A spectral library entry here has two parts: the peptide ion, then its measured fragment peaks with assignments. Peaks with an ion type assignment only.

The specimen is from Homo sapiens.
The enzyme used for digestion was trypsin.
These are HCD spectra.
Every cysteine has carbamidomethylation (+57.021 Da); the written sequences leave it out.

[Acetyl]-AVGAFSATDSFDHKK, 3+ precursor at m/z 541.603
m/z 120.082 I 0.710 = Imm-F
m/z 129.103 I 0.144 = y1-H2O
m/z 147.114 I 0.074 = y1
m/z 185.130 I 1.000 = a2
m/z 195.114 I 0.052 = b2-H2O
m/z 207.114 I 0.053 = int(FS-CO)
m/z 213.125 I 0.150 = b2
m/z 235.108 I 0.123 = int(FS)
m/z 270.146 I 0.127 = b3
m/z 275.209 I 0.073 = y2
m/z 276.137 I 0.071 = int(GAF)
m/z 341.182 I 0.056 = b4
m/z 412.269 I 0.280 = y3
m/z 559.271 I 0.126 = y10-H2O++
m/z 568.277 I 0.188 = y10++
m/z 632.802 I 0.137 = y11-H2O++
m/z 641.813 I 0.204 = y11++
m/z 642.310 I 0.210 = y11++ 13C
m/z 696.834 I 0.208 = y13-H2O++
m/z 705.839 I 0.565 = y13++
m/z 761.397 I 0.226 = y6
m/z 858.418 I 0.059 = y7-H2O
m/z 876.434 I 0.270 = y7
m/z 977.473 I 0.410 = y8
m/z 1048.511 I 0.263 = y9
m/z 1117.534 I 0.051 = y10-H2O
m/z 1135.537 I 0.261 = y10
Chance of being right: 99%

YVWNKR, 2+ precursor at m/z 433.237
m/z 136.075 I 0.764 = Imm-Y
m/z 159.091 I 0.107 = Imm-W
m/z 175.119 I 0.109 = y1
m/z 235.143 I 0.690 = a2
m/z 263.137 I 0.063 = b2
m/z 286.187 I 0.014 = y2-NH3
m/z 293.658 I 0.032 = y4-NH3++
m/z 302.171 I 0.086 = y4++
m/z 303.213 I 0.035 = y2
m/z 351.705 I 0.126 = y5++
m/z 400.227 I 0.016 = y3-NH3
m/z 417.256 I 0.139 = y3
m/z 586.307 I 0.053 = y4-NH3
m/z 603.334 I 1.000 = y4
m/z 702.401 I 0.174 = y5
Chance of being right: 99%

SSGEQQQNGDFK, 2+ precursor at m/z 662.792
m/z 101.071 I 0.465 = Imm-Q
m/z 102.055 I 0.217 = Imm-E
m/z 129.102 I 0.895 = y1-H2O
m/z 130.086 I 0.577 = y1-NH3
m/z 147.077 I 0.289 = a2
m/z 147.113 I 1.000 = y1
m/z 157.060 I 0.148 = b2-H2O
m/z 175.071 I 0.158 = b2
m/z 214.082 I 0.358 = b3-H2O
m/z 294.181 I 0.701 = y2
m/z 343.123 I 0.162 = b4-H2O
m/z 361.135 I 0.146 = b4
m/z 466.227 I 0.159 = y4
m/z 473.719 I 0.144 = y8-H2O++
m/z 580.272 I 0.492 = y5
m/z 691.301 I 0.202 = y6-NH3
m/z 708.332 I 0.278 = y6
m/z 819.360 I 0.352 = y7-NH3
m/z 947.424 I 0.255 = y8-NH3
m/z 964.446 I 0.264 = y8
m/z 1093.490 I 0.181 = y9
Chance of being right: 99%

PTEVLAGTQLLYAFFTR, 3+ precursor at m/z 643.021
m/z 120.081 I 0.054 = Imm-F
m/z 129.067 I 0.022 = int(AG)
m/z 136.076 I 0.219 = Imm-Y
m/z 158.093 I 0.022 = y1-NH3
m/z 171.114 I 0.026 = a2
m/z 175.120 I 0.073 = y1
m/z 199.109 I 0.037 = b2
m/z 207.114 I 0.043 = int(YA-CO)
m/z 212.104 I 0.064 = int(TQ-H2O)
m/z 230.114 I 0.029 = int(TQ)
m/z 235.109 I 0.045 = int(YA)
m/z 249.161 I 0.044 = int(LY-CO)
m/z 259.142 I 0.030 = y2-NH3
m/z 269.126 I 0.024 = int(GTQ-H2O)
m/z 276.168 I 0.046 = y2
m/z 277.156 I 0.020 = int(LY)
m/z 287.136 I 0.044 = int(GTQ)
m/z 310.141 I 0.035 = b3-H2O
m/z 328.152 I 0.095 = b3
m/z 358.172 I 0.020 = int(AGTQ)
m/z 382.177 I 0.021 = int(YAF)
m/z 399.227 I 0.032 = a4
m/z 406.209 I 0.032 = y3-NH3
m/z 423.237 I 0.125 = y3
m/z 427.221 I 0.153 = b4
m/z 522.299 I 0.028 = b5-H2O
m/z 540.306 I 0.155 = b5
m/z 570.307 I 0.340 = y4
m/z 583.348 I 0.022 = a6
m/z 593.334 I 0.024 = b6-H2O
m/z 611.344 I 0.169 = b6
m/z 641.344 I 0.522 = y5
m/z 650.354 I 0.023 = b7-H2O
m/z 668.363 I 0.079 = b7
m/z 751.402 I 0.102 = b8-H2O
m/z 769.416 I 0.054 = b8
m/z 804.408 I 1.000 = y6
m/z 879.462 I 0.150 = b9-H2O
m/z 897.471 I 0.265 = b9
m/z 917.493 I 0.431 = y7
m/z 992.546 I 0.067 = b10-H2O
m/z 1010.555 I 0.148 = b10
m/z 1030.576 I 0.163 = y8
m/z 1123.641 I 0.033 = b11
Chance of being right: 99%